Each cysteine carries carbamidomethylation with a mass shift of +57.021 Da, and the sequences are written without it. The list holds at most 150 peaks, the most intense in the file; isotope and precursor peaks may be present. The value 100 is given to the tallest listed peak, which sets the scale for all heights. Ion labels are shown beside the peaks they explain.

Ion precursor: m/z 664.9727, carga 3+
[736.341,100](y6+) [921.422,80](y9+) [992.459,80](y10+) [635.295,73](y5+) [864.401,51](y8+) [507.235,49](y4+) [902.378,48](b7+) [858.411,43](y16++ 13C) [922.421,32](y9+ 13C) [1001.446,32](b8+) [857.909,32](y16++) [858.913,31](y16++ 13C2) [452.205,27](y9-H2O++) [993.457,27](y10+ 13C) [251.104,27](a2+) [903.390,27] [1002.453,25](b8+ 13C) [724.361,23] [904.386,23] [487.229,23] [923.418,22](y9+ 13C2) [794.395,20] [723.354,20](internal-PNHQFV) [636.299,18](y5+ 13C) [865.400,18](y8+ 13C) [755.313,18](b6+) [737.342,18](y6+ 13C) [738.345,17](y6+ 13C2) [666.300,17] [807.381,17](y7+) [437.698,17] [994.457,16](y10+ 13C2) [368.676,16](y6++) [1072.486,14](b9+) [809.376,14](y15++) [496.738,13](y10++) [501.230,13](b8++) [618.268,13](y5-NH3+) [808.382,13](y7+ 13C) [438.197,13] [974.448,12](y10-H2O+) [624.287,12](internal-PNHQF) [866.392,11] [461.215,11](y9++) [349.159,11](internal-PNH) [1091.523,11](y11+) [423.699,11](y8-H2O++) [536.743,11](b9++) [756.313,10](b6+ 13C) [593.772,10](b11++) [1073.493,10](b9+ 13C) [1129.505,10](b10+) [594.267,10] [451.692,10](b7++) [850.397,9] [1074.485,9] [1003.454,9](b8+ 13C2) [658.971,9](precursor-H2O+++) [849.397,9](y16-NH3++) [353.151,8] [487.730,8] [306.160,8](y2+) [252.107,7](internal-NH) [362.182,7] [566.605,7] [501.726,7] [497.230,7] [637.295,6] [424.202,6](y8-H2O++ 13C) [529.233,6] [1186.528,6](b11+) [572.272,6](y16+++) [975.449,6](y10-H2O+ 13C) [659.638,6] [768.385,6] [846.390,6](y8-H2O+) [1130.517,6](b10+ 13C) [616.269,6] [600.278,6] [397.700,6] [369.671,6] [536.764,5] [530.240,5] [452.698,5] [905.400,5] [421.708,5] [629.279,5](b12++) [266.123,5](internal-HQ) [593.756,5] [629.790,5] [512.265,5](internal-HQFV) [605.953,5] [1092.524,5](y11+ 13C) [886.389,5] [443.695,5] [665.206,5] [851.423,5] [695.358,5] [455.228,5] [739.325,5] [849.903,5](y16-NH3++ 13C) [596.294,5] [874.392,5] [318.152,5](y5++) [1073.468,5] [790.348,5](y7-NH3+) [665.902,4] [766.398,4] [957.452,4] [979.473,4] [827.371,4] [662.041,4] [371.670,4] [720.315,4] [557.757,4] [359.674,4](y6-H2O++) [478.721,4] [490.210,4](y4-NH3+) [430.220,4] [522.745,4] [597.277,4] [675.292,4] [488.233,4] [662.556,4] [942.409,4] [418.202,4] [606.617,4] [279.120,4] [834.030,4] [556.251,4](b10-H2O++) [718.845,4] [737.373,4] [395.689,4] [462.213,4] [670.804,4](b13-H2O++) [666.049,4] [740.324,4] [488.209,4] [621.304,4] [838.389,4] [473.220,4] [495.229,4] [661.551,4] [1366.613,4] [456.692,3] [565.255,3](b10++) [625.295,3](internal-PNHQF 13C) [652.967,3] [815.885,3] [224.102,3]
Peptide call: DYPNHQFVAGGATQNSMR - 0.99
Monoisotopic mass: 1991.8908 Da; Precursor error: +2.7 ppm; Explained intensity: 71%; Cleavages seen: 12 of 17; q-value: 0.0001; Measured neutral mass: 1991.896 Da; Order not fixed by the main ion series: D1-Y2, N4-Q6, N15-S16, M17-R18

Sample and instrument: The sample analysed here came from Adineta vaga. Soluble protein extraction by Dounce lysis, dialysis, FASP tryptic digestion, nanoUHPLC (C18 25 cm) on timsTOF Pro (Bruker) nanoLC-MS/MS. Experimental condition: material: whole animal soluble protein extract. Proteolysis was carried out with trypsin. The measurements were made on timsTOF Pro.